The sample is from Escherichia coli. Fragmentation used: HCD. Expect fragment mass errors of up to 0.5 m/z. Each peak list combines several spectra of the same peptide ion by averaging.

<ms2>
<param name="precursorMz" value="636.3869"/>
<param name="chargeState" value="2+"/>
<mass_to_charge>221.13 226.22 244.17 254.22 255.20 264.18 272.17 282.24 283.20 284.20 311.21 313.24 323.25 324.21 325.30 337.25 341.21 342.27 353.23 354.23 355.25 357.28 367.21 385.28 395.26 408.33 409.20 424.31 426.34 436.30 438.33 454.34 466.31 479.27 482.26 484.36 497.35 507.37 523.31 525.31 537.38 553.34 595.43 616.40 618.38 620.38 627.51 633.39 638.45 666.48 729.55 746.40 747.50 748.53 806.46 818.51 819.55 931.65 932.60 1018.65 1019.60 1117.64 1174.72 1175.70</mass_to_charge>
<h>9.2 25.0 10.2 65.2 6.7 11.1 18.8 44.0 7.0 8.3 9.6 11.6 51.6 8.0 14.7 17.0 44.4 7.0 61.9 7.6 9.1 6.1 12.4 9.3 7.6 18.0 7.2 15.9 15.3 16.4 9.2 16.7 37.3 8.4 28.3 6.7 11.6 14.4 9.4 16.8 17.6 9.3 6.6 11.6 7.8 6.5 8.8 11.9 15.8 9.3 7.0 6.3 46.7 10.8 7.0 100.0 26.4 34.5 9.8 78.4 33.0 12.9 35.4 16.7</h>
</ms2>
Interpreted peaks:
  466.31 y4
  537.38 y5 +A
  747.50 y7 +LP
  818.51 y8 +A
  931.65 y9 +I
  1018.65 y10 +S
  1117.64 y11 +V
  1174.72 y12 +G
  254.22 b3 +PGV
  341.21 b4 +S
  454.34 b5 +I
  525.31 b6 +A
  638.45 b7 +L
  806.46 b9 +PA
  616.40 y6-H2O
  729.55 y7-H2O
  323.25 b4-H2O
  436.30 b5-H2O
  507.37 b6-H2O
  620.38 b7-H2O
  226.22 a3
  313.24 a4
  426.34 a5
  497.35 a6
  627.51 prec-H2O²⁺
  748.53 y7+i
  819.55 y8+i
  932.60 y9+i
  1019.60 y10+i
  1175.70 y12+i
Match: PGVSIALPAL[+6.0201]AEK, 0.99
Molecular formula: C52[13C]6H100N14O17
Theoretical neutral mass: 1270.7592 Da
Intensity explained: 65%
Backbone bonds with an ion: 9 of 12
Protein match: Pyruvate kinase I (pykF, P0AD61)
Residues: 161-173
Taxon: Escherichia coli